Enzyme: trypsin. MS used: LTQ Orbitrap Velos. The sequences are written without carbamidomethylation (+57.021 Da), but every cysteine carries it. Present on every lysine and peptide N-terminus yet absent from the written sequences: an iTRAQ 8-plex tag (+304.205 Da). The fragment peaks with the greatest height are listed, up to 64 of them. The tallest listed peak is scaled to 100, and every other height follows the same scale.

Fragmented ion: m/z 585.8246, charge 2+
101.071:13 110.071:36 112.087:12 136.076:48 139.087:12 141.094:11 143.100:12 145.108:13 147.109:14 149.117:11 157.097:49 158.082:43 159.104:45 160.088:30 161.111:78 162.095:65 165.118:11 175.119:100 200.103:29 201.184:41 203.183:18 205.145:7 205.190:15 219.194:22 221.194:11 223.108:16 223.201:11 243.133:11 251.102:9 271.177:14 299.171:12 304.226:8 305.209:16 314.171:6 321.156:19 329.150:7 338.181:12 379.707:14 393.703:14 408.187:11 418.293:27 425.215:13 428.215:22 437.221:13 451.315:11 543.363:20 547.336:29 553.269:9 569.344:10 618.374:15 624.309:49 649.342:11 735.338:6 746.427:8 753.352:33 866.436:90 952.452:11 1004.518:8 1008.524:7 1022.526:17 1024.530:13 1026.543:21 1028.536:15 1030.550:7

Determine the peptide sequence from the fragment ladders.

The precursor's neutral mass is 1169.635 Da, given m/z 585.8246 and charge 2+.

Start at 19.018 (water plus a proton) and follow the y series from the C-terminus:
y1 175.119: +156.101 = R
y2 338.181: +163.062 = Y
y3 425.215: +87.034 = S
y4 553.269: +128.054 = Q
y5 624.309: +71.040 = A
y6 753.352: +129.043 = E
Final y -> MH+: 417.29 = L/I with the terminal +304.21

Reading the b ions from the N-terminus, with a proton (1.007) as the start:
b1 418.293: +417.286 = L/I with the terminal +304.21
b2 547.336: +129.043 = E
b3 618.374: +71.038 = A
b4 746.427: +128.053 = Q
Gap from the last b ion to MH+ - H2O: 406.20 = residues not identified by this step

The matching peptide is LEAQSYR; 1169.635 Da is its calculated mass. These steps cannot tell L from I.

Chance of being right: 99%
Peaks accounted for: y1 = 175.119, y5 = 624.309, Y immonium = 136.076, y6 = 753.352, b2 = 547.336, b1 = 418.293, y2-17 = 321.156, whole tag = 305.209, b3 = 618.374, y3 = 425.215, Q immonium = 101.071, R-17 immonium = 112.087, y2 = 338.181, y3-17 = 408.187, y4 = 553.269, b4 = 746.427, y6-18 = 735.338